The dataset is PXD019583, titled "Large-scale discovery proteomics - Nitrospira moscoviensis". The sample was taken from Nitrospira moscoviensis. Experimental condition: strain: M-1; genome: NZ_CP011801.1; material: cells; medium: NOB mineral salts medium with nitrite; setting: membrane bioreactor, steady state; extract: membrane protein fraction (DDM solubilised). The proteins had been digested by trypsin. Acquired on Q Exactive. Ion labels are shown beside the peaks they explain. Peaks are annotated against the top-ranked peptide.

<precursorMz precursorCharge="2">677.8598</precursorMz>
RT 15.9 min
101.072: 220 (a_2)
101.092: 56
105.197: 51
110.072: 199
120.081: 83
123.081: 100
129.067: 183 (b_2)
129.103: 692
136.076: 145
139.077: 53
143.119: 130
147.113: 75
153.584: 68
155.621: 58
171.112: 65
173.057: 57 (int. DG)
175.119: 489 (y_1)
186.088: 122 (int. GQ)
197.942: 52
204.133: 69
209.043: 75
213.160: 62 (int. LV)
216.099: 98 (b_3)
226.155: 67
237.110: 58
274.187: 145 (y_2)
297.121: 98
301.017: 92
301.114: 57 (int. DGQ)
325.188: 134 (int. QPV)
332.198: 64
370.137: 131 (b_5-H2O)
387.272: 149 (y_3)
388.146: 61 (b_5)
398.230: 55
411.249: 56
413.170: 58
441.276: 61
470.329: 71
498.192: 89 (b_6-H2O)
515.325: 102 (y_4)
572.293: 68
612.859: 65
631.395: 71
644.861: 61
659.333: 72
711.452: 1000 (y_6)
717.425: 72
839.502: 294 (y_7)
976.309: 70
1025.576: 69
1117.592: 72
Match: GASDGQQPVQLVR
Certainty: 0.99
Mods: none
Monoisotopic mass: 1353.7001 Da
Error: +3.7 ppm
Bonds covered: 9 of 12
Protein match: Membrane protein insertase YidC (oxaA, A0A0K2G780)
Residues: 119-131
Protein's organism: Nitrospira moscoviensis
Neutral mass: 1353.705 Da
Stretches of unproven order: G1-A2, D4-G5, P8-V9